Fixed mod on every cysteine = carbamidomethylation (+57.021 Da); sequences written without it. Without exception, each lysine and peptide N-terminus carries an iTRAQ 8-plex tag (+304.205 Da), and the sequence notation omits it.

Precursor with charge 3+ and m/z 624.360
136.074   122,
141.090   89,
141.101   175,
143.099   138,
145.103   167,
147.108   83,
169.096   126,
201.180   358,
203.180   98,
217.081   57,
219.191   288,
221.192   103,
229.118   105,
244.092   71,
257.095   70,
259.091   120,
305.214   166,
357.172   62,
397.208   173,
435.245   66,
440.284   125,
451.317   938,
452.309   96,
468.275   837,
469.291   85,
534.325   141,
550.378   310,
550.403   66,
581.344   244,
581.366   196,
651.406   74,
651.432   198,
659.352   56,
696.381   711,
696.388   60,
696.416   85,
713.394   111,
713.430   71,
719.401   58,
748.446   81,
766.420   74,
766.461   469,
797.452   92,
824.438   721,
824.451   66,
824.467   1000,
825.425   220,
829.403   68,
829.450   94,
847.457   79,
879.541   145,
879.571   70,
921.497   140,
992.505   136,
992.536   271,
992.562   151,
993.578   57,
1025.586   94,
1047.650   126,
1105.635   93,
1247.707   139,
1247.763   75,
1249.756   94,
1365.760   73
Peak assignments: y1 at 451.317, y2 at 550.378, y3 at 651.432, y4 at 766.461, y5 at 879.541, y5(2+) at 440.284, y7 at 1047.650, b1 at 468.275, b2 at 581.366, b3 at 696.388, b4 at 824.451, b5 at 921.497, b6 at 992.536, b7 at 1105.635, y4-H2O at 748.446, int. PALD at 397.208, immonium Y at 136.074, tag ion at 305.214
Assignment: YLDQPALDTVK
Estimated confidence: firm
Calculated monoisotopic mass: 1870.0661 Da | Matched intensity: 39% | Bond coverage: 10 of 10 | Neutral mass: 1870.058 Da | Order not shown by the fragments: none

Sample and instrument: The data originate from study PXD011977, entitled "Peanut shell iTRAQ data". The biological material was derived from Arachis hypogaea. Recorded for this sample: run type: fraction series; material: shell; extract: high-pH reversed-phase peptide fraction; itraq channels: mixed treatment conditions. Peptides were generated by digestion with trypsin. Recorded on TripleTOF 5600.